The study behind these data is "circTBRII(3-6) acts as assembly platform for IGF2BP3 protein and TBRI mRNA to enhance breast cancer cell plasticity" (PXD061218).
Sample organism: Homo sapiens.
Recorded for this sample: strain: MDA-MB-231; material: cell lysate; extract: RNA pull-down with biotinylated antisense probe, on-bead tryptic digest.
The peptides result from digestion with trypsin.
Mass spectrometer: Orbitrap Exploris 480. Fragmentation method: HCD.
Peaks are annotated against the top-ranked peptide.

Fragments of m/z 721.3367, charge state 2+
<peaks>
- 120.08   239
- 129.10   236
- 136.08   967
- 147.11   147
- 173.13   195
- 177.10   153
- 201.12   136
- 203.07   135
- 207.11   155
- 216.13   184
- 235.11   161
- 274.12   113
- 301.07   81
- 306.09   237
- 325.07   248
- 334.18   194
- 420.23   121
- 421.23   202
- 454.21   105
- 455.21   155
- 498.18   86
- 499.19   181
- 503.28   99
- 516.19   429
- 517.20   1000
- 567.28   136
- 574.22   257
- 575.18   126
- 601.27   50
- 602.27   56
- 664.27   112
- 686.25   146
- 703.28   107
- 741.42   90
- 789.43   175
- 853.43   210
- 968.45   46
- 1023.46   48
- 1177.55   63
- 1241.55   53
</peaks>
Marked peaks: y1-H2O = 129.10; immonium Y = 136.08; y1 = 147.11; a2 = 173.13; b2 = 201.12; y6-CH4SO = 789.43; y6 = 853.43; y7 = 968.45; y10-CH4SO = 1177.55; y10 = 1241.55
Top hit: VTSDADPM[+15.9949]WYLK
Estimated confidence: very likely, 90%
Mass error: -0.5 ppm
Backbone bonds with an ion: 4 of 11
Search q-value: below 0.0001
Neutral mass: 1440.659 Da